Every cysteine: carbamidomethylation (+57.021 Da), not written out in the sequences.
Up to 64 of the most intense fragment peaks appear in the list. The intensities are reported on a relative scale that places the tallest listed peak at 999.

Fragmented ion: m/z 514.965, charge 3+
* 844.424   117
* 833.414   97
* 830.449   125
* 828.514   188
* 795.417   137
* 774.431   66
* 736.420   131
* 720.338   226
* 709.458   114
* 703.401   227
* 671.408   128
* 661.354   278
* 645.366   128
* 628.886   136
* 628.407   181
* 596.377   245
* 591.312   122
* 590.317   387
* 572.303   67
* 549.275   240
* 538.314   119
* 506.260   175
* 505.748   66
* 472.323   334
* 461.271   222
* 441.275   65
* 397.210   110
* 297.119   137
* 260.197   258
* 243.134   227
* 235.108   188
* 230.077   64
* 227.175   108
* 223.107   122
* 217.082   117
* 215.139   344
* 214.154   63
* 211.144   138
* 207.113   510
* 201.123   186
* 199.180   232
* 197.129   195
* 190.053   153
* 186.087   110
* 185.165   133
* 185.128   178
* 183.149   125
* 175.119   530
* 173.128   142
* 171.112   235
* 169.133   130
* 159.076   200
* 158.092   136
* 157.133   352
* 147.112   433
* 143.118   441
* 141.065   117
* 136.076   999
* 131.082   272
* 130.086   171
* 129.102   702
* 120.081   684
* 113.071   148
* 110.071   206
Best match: ASEGELKELNLVLK
Estimated confidence: highly likely
PTMs: none
Share of listed intensity explained: 18%
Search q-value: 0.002
Neutral mass: 1541.873 Da
Fragment ions: {"129.102": "y(1)-H2O", "130.086": "y(1)-NH3", "131.082": "a(2)", "141.065": "b(2)-H2O", "147.112": "y(1)", "159.076": "b(2)", "260.197": "y(2)", "736.420": "y(13)++", "828.514": "y(7)"}

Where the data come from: Sample details: organism: cyanobacterial consortium (Candidatus Phormidium alkaliphilum with heterotrophic bacteria); material: cell pellet; treatment: 13C-bicarbonate (2% 13C); setting: stirred photobioreactor, 16:8 h light:dark. The sample was digested using trypsin. These are HCD spectra acquired on Q Exactive.